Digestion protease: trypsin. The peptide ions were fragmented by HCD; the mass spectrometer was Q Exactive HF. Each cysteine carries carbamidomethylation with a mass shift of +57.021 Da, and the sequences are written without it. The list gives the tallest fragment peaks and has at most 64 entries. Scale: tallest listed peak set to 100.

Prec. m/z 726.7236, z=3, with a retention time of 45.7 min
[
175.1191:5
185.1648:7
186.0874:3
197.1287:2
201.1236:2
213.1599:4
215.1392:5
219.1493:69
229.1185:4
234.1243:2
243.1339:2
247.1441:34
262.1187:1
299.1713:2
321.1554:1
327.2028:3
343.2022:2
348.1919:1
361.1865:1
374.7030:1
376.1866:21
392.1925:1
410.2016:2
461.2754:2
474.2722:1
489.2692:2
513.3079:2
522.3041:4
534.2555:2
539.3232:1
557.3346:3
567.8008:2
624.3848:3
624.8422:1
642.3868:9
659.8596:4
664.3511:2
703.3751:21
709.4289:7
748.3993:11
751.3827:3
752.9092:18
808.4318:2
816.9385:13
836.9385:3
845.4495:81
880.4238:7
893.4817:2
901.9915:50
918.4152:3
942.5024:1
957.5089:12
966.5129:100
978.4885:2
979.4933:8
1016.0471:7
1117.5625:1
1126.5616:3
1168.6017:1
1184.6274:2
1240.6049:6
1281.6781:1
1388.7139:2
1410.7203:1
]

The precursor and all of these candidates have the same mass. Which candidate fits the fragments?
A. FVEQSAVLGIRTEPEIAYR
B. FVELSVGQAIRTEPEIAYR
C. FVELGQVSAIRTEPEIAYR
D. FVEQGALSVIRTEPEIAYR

Result: C, FVELGQVSAIRTEPEIAYR. Matched b and y ions by option: 11 for A, 14 for B, 17 for C and 11 for D.

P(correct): 99%
Matched peaks: 175.1191 [y1], 186.0874 [internal GQ], 201.1236 [internal VE-CO], 215.1392 [internal EL-CO], 219.1493 [a2], 229.1185 [internal VE], 243.1339 [internal EL], 247.1441 [b2], 299.1713 [internal LGQ], 321.1554 [y2-NH3], 348.1919 [a3], 374.7030 [y6 2+], 376.1866 [b3], 392.1925 [y3-NH3], 461.2754 [a4], 489.2692 [b4], 522.3041 [y4], 567.8008 [y9 2+], 659.8596 [y11 2+], 703.3751 [y12 2+], 748.3993 [y6], 752.9092 [y13 2+], 808.4318 [y14-NH3 2+], 816.9385 [y14 2+], 836.9385 [y15-NH3 2+], 845.4495 [y15 2+], 893.4817 [y16-NH3 2+], 901.9915 [y16 2+], 957.5089 [y17-H2O 2+], 966.5129 [y17 2+], 978.4885 [y8], 1016.0471 [y18 2+], 1117.5625 [y9-NH3], 1388.7139 [y12-NH3]
Another precursor seems to contribute: LVNFVESSLTESK [z=2] - 213.1599 [b2], 327.2028 [b3], 474.2722 [b4], 664.3511 [y6], 751.3827 [y7], 880.4238 [y8], 979.4933 [y9], 1126.5616 [y10], 1240.6049 [y11]